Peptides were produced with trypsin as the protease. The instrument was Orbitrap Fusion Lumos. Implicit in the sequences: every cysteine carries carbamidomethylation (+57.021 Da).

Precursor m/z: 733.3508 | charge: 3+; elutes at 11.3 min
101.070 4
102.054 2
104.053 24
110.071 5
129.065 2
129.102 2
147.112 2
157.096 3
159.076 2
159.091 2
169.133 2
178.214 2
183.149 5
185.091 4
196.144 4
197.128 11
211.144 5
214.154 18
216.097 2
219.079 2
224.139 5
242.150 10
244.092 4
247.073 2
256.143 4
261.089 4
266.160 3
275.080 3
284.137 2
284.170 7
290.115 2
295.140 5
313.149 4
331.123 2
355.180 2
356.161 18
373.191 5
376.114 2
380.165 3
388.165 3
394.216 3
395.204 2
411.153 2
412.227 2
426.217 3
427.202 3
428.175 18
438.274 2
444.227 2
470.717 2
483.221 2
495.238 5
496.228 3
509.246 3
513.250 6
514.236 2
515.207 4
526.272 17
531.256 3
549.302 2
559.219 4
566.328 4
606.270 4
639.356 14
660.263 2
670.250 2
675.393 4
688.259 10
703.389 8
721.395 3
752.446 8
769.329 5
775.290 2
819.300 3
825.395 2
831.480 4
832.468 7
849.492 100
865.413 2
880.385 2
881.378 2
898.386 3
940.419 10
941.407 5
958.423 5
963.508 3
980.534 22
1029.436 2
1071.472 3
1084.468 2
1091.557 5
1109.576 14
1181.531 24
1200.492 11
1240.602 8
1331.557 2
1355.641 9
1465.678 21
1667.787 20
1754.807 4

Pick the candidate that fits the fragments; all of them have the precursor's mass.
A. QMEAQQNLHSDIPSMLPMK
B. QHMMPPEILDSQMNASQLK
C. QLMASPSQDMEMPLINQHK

QLMASPSQDMEMPLINQHK, listed as C. The b and y ions that match come to 1 for A, 1 for B and 18 for C.

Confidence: secure, 99%
Assignments:
a1: 101.070
imm(E): 102.054
imm(M): 104.053
imm(H): 110.071
y1-H2O: 129.102
y1: 147.112
int(SP-CO): 157.096
int(AS): 159.076
int(PL-CO): 183.149
int(SP): 185.091
int(PL): 211.144
a2: 214.154
int(SQ): 216.097
int(DM-CO): 219.079
b2-H2O: 224.139
b2: 242.150
int(QD): 244.092
int(DM): 247.073
int(ME): 261.089
y2-H2O: 266.160
y2: 284.170
int(MAS): 290.115
int(PSQ-H2O): 295.140
int(PSQ): 313.149
int(SQD): 331.123
b3-H2O: 355.180
b3-NH3: 356.161
b3: 373.191
int(DME): 376.114
int(NQH): 380.165
y3-H2O: 394.216
y3-NH3: 395.204
y3: 412.227
b4-H2O: 426.217
b4-NH3: 427.202
int(PSQD): 428.175
int(PLIN): 438.274
b4: 444.227
y4-NH3: 509.246
b5-H2O: 513.250
b5-NH3: 514.236
y4: 526.272
b5: 531.256
int(PSQDM): 559.219
int(PLINQ): 566.328
y5: 639.356
int(PSQDME): 688.259
int(PLINQH): 703.389
y6: 752.446
b8-H2O: 825.395
y7-NH3: 832.468
y7: 849.492
b9-H2O: 940.419
b9-NH3: 941.407
b9: 958.423
y8-NH3: 963.508
y8: 980.534
b10-H2O: 1071.472
y9-H2O: 1091.557
y9: 1109.576
b11-H2O: 1200.492
y10: 1240.602
b12-H2O: 1331.557
y11: 1355.641
y12-H2O: 1465.678
y14: 1667.787
y15: 1754.807